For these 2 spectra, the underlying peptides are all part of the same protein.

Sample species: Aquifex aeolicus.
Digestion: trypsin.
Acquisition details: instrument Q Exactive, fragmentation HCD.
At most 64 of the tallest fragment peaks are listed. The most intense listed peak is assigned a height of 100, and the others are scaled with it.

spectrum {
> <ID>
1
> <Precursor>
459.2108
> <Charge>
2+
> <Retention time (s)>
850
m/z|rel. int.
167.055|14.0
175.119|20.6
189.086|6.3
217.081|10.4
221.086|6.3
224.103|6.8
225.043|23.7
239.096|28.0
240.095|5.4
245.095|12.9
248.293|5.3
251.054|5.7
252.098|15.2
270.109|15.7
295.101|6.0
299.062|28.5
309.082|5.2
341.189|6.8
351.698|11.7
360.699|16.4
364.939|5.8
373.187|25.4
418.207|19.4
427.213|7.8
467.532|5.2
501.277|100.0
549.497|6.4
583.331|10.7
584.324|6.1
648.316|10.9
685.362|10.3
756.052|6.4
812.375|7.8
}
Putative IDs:
1. DGPM(ox)PQTR (0.98)
What each peak is: [(175.119, "y1"), (252.098, "b3-H2O"), (270.109, "b3"), (341.189, "y6-CH4SO++"), (373.187, "y6++"), (427.213, "parent-CH4SO++"), (501.277, "y4"), (648.316, "y5")]

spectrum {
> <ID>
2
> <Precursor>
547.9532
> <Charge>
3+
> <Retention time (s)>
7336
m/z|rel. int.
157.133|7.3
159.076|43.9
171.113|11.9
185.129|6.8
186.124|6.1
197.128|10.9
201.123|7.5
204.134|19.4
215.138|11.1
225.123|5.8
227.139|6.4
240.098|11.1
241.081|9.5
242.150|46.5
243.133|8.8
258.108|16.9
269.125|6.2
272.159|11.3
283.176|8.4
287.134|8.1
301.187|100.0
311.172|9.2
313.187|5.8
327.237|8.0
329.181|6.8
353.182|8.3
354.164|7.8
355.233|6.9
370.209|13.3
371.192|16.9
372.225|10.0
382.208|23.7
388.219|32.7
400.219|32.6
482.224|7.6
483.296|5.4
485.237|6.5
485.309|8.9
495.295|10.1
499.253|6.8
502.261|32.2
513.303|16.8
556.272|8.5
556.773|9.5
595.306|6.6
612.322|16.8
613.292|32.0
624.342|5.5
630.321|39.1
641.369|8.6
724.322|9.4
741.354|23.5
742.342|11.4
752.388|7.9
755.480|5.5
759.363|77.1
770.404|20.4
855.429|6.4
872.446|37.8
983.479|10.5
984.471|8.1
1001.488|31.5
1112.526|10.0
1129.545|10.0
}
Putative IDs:
1. SALGALQELEQNSPGK (0.99)
What each peak is: [(157.133, "int(AL-CO)"), (159.076, "b2"), (171.113, "int(LG)"), (185.129, "int(AL)"), (186.124, "y2-H2O"), (204.134, "y2"), (215.138, "int(EL-CO)"), (225.123, "int(EL-H2O)"), (240.098, "int(QE-H2O)"), (242.150, "int(LQ)"), (243.133, "int(EL)"), (258.108, "int(QE)"), (272.159, "b3"), (283.176, "y3-H2O"), (301.187, "y3"), (311.172, "b4-H2O"), (313.187, "int(ALQ)"), (329.181, "b4"), (355.233, "int(LGAL)"), (370.209, "y4-H2O"), (371.192, "y4-NH3"), (372.225, "a5"), (382.208, "b5-H2O"), (388.219, "y4"), (400.219, "b5"), (485.237, "y5-NH3"), (485.309, "a6"), (495.295, "b6-H2O"), (502.261, "y5"), (513.303, "b6"), (556.272, "y10-H2O++"), (556.773, "y10-H2O++ M+1"), (613.292, "y6-NH3"), (630.321, "y6"), (741.354, "y7-H2O"), (742.342, "y7-NH3"), (752.388, "b8-H2O"), (759.363, "y7"), (770.404, "b8"), (872.446, "y8"), (983.479, "y9-H2O"), (984.471, "y9-NH3"), (1001.488, "y9"), (1112.526, "y10-NH3"), (1129.545, "y10")]

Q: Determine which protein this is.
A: Elongation factor Tu (tufA, O66429).

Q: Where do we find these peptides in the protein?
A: DGPMPQTR (114-121), SALGALQELEQNSPGK (178-193).

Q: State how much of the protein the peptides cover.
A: The covered part amounts to 24 of 405 residues (6%).